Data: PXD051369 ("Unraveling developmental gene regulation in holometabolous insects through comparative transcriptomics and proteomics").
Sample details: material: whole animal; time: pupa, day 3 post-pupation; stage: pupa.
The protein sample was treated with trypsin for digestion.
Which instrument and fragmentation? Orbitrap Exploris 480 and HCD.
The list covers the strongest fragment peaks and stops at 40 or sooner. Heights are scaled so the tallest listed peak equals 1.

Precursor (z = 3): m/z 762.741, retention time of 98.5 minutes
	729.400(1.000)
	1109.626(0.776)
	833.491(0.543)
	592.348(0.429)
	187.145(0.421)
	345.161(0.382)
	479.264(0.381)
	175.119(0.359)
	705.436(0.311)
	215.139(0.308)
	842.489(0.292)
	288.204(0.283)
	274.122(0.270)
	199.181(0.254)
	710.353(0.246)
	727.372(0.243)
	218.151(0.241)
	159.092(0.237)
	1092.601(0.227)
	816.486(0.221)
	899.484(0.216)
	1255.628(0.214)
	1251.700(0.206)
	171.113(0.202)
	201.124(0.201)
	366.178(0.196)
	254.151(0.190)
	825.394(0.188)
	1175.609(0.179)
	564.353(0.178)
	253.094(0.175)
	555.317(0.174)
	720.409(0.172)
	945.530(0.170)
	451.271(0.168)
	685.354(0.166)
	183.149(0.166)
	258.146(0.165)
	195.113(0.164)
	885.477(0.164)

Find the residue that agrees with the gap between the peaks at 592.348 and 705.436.
The spacing of 113.088 matches leucine or isoleucine (L/I), whose residue mass is 113.084.

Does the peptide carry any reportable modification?
Reportable modification: yes; dioxidation on M10.

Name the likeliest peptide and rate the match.
LLDHILQPTM(diox)FEDIKEIAK
Chance of being right: 0.90
Lower-ranked matches: none

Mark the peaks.
833.49: b7
592.35: b5
479.26: b4
705.44: b6
199.18: a2
727.37: y12++
218.15: y2
1092.60: y9
816.49: y7
1255.63: y10
201.12: y2-NH3
366.18: LDH internal
564.35: a5
945.53: y8
451.27: a4